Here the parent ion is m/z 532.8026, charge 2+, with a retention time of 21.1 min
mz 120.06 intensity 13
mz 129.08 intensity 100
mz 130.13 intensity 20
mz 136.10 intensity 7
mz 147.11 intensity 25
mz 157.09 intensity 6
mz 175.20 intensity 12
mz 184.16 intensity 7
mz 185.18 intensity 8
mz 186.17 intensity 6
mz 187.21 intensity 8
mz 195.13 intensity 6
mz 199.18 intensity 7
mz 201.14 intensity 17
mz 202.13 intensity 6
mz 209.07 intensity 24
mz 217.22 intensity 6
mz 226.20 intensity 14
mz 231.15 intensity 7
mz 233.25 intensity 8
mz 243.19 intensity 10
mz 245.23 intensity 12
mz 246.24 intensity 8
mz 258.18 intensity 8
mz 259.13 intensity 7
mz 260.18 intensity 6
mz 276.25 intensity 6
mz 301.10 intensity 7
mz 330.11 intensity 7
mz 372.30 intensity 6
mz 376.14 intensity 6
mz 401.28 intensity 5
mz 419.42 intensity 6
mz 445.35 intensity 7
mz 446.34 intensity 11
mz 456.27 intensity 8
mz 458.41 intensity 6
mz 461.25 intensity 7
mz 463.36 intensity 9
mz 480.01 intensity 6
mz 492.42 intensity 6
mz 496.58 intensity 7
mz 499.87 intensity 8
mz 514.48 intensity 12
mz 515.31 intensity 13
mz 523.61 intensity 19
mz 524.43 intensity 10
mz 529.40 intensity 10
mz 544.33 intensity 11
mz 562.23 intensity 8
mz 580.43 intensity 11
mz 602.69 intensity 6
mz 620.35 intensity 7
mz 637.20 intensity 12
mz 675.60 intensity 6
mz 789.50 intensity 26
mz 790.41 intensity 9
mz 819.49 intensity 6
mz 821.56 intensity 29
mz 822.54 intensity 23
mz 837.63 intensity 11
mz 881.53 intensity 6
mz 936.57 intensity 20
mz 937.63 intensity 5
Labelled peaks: 147.11 (y(1)) | 446.34 (y(4)) | 789.50 (y(7)) | 936.57 (y(8)) | 276.25 (b(2)) | 819.49 (b(7)) | 129.08 (y(1)-H2O) | 258.18 (b(2)-H2O) | 120.06 (imm F) | 790.41 (y(7) M+1) | 937.63 (y(8) M+1)
Assignment: KFTIEEAVK [99%]
PTMs: none | Chemical formula: C49H81N11O15 | Calculated mass: 1063.5914 Da | Error: -0.7 ppm | Share of listed intensity explained: 31% | Bonds covered: 5 of 8 | Order not fixed by the main ion series: T3-E5, E6-A7

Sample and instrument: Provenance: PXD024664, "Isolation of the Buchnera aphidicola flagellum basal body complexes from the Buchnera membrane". Biological source: Buchnera aphidicola str. APS (Acyrthosiphon pisum). The sample: strain: APS (symbiont of Acyrthosiphon pisum); material: Buchnera cells isolated from pea aphids; host: Acyrthosiphon pisum line LSR1, 4th instar. Digested with trypsin. Acquisition instrument: Orbitrap Fusion. Fragment m/z values are accurate only to about 0.5.